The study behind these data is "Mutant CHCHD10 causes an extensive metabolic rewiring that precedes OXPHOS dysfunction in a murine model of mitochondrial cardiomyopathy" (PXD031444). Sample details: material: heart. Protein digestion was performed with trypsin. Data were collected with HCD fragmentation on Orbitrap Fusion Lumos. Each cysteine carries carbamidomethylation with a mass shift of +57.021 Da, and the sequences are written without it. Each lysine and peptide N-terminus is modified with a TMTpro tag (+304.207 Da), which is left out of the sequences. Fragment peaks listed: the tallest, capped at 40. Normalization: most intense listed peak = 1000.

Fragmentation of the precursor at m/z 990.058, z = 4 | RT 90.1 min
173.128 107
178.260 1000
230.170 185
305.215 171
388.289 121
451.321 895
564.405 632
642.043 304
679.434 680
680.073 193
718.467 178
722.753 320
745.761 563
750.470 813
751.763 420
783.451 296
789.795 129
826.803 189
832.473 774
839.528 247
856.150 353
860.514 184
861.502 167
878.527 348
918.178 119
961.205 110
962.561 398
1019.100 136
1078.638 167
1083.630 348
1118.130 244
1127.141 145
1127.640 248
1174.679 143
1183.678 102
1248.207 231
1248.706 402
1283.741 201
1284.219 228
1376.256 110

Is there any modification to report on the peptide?
No, nothing to report.

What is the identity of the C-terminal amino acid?
Residue: lysine (K).

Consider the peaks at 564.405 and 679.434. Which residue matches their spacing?
Difference 115.029, in line with aspartate (D) (residue mass 115.027).

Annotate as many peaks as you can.
| m/z | ion |
|---|---|
| 451.32 | y1 |
| 564.41 | y2 |
| 679.43 | y3 |
| 750.47 | y4 |
| 878.53 | y5 |
| 1078.64 | y7 |
| 718.47 | b4²⁺ |
| 839.53 | b6²⁺ |
| 962.56 | b8²⁺ |
| 642.04 | b8³⁺ |
| 1019.10 | b9²⁺ |
| 1083.63 | b10²⁺ |
| 722.75 | b10³⁺ |
| 1127.14 | b11²⁺ |
| 751.76 | b11³⁺ |
| 1183.68 | b12²⁺ |
| 1248.21 | b13²⁺ |
| 832.47 | b13³⁺ |
| 856.15 | b14³⁺ |
| 1376.26 | b16²⁺ |
| 860.51 | y5-H2O |
| 861.50 | y5-NH3 |
| 1118.13 | b11-H2O²⁺ |
| 1174.68 | b12-H2O²⁺ |
| 305.22 | tag ion |
| 1127.64 | b11²⁺+i |
| 1248.71 | b13²⁺+i |

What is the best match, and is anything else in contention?
- KKHELEMDLESLEAANQSLQADLK 99%

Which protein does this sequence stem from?
Unconventional myosin-XVIIIa (Myo18a, Q9JMH9), residues 1896 to 1919.

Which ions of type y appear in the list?
y1, y2, y3, y4, y5 and y7.